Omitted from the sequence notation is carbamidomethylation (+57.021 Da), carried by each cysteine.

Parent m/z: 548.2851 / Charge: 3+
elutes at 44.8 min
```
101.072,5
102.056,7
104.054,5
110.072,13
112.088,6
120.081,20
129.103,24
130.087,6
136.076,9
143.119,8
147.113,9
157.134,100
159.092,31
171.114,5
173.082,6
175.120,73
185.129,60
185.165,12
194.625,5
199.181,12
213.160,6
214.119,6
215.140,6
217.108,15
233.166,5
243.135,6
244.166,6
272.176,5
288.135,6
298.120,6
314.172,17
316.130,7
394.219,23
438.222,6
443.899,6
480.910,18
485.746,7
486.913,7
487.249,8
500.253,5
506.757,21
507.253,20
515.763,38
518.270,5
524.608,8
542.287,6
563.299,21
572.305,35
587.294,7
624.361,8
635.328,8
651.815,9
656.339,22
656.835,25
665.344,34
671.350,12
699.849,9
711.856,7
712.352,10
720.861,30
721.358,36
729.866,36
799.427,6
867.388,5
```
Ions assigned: 102.056 (E immonium) | 112.088 (R-NH3 immonium) | 143.119 (int(LG-CO)) | 157.134 (a2) | 159.092 (W immonium) | 171.114 (int(LG)) | 175.120 (y1) | 185.129 (b2) | 194.625 (y3^2+) | 215.140 (int(LE-CO)) | 243.135 (int(LE)) | 288.135 (int(EW-CO)) | 298.120 (int(EW-H2O)) | 314.172 (b3) | 316.130 (int(EW)) | 394.219 (y6^2+) | 443.899 (y11^3+) | 486.913 (y12^3+) | 487.249 (y8^2+) | 500.253 (b4) | 507.253 (y9-NH3^2+) | 515.763 (y9^2+) | 524.608 (y13^3+) | 542.287 (parent-H2O^3+) | 563.299 (y10-H2O^2+) | 572.305 (y10^2+) | 656.339 (y11-H2O^2+) | 656.835 (y11-NH3^2+) | 665.344 (y11^2+) | 720.861 (y12-H2O^2+) | 721.358 (y12-NH3^2+) | 729.866 (y12^2+)
Proposed peptide: ALEWLGADRNEGRR
Chance of being right: 99%
Matched intensity: 70%
Bonds covered: 9 of 13
Species: Homo sapiens
Precursor neutral mass: 1641.833 Da
Order not shown by the fragments: A7-D8, R9-E11, G12-R13

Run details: This one is from Homo sapiens. The sample: material: bladder tissue; method: LC-MS/MS, Q Exactive HF. The protein sample was treated with trypsin for digestion. Fragmentation by HCD.